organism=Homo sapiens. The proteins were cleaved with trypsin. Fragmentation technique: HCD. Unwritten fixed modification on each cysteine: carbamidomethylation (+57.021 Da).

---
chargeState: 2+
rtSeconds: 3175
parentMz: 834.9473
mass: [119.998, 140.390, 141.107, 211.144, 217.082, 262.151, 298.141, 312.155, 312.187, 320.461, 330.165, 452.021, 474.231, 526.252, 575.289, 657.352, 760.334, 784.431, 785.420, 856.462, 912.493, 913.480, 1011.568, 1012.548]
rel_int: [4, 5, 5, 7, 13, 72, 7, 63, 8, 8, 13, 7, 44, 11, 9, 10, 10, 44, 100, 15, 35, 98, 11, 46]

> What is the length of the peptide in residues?
Its length is 16 residues.

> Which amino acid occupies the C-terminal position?
Arginine, R.

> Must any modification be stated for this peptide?
Yes (deamidation on N14).

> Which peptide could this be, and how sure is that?
DTIIDVVGAPLTPN[Deamidated]SR
P(correct): 0.99

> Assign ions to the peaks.
211.14,int(PL)
217.08,b2
262.15,y2
312.16,b3-H2O
330.17,b3
474.23,y4
575.29,y5
657.35,b6
785.42,y7
856.46,y8
913.48,y9
1012.55,y10

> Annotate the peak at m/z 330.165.
m/z 330.165 corresponds to b3, i.e. the first 3 residues (DTI), charge 1+.

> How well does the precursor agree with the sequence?
m/z calculated: 834.9438. Resulting error: +4.2 ppm.

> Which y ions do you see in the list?
y2, y4, y5, y7, y8, y9 and y10.

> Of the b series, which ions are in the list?
b2, b3 and b6.